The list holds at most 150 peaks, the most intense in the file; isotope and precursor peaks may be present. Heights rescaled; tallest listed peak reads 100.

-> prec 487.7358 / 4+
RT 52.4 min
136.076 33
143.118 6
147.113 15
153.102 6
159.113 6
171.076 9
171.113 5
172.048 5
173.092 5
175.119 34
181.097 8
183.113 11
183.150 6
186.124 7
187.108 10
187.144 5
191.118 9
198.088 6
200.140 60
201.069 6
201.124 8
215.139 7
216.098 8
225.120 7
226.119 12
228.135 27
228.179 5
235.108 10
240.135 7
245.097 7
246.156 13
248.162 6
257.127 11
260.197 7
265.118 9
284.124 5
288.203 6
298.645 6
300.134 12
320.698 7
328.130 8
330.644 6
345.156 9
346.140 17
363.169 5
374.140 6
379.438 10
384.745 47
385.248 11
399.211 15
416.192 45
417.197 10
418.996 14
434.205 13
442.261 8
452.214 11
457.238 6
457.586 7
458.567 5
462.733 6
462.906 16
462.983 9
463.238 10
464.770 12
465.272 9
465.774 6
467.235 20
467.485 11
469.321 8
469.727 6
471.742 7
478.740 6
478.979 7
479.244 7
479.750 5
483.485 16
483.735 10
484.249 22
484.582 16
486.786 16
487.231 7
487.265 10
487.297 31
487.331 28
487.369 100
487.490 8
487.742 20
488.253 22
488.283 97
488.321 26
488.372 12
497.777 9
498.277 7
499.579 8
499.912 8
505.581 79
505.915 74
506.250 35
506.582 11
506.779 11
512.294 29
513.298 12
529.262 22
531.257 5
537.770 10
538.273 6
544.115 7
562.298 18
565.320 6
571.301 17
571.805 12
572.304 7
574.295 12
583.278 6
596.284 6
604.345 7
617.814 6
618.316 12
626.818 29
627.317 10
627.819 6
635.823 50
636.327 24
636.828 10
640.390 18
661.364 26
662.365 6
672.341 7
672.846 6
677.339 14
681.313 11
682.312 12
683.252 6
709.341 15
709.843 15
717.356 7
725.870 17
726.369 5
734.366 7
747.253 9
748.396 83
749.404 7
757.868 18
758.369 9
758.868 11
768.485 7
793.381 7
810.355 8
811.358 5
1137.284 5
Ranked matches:
1) QSFAPM(ox)EEEDKKLSHR - 99%
Modified residues: oxidation on M6
Calculated mass: 1946.9156 Da
Bonds covered: 13 of 15
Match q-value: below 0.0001
Organism: Drosophila melanogaster
Annotated peaks: y1 at 175.119; b2-H2O at 198.088; b2 at 216.098; y5²⁺ at 320.698; b3-H2O at 345.156; b3-NH3 at 346.140; b3 at 363.169; int PM(ox)E at 374.140; y6²⁺ at 384.745; y6²⁺ M+1 at 385.248; y3 at 399.211; b4-H2O at 416.192; b4-H2O M+1 at 417.197; b4 at 434.205; y7²⁺ at 442.261; prec-NH3⁴⁺ at 483.485; prec-NH3⁴⁺ M+1 at 483.735; y8-H2O²⁺ at 497.777; y8-H2O²⁺ M+1 at 498.277; y12³⁺ at 505.581; y12³⁺ M+1 at 505.915; y12³⁺ M+2 at 506.250; y12³⁺ M+3 at 506.582; y8²⁺ at 506.779; y4 at 512.294; y4 M+1 at 513.298; y13³⁺ at 529.262; b5 at 531.257; y9-H2O²⁺ at 562.298; y9²⁺ at 571.301; y9²⁺ M+1 at 571.805; y9²⁺ M+2 at 572.304; y10-H2O²⁺ at 626.818; y10-H2O²⁺ M+1 at 627.317; y10-H2O²⁺ M+2 at 627.819; y10²⁺ at 635.823; y10²⁺ M+1 at 636.327; y10²⁺ M+2 at 636.828; y5 at 640.390; y11-CH4SO²⁺ at 677.339; y11²⁺ at 709.341; y11²⁺ M+1 at 709.843; y12-CH4SO²⁺ at 725.870; y12-CH4SO²⁺ M+1 at 726.369; int PM(ox)EEED at 747.253; y12²⁺ at 757.868; y12²⁺ M+1 at 758.369; y12²⁺ M+2 at 758.868; y6 at 768.485; y13²⁺ at 793.381

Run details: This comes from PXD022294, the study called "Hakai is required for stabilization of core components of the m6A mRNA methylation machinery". The sample was prepared from Drosophila melanogaster. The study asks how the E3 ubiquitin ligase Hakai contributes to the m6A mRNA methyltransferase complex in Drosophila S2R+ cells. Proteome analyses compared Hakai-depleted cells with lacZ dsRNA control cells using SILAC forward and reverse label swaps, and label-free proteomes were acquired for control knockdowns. Enzyme: trypsin. The spectra come from Q Exactive Plus, and fragmentation was by HCD.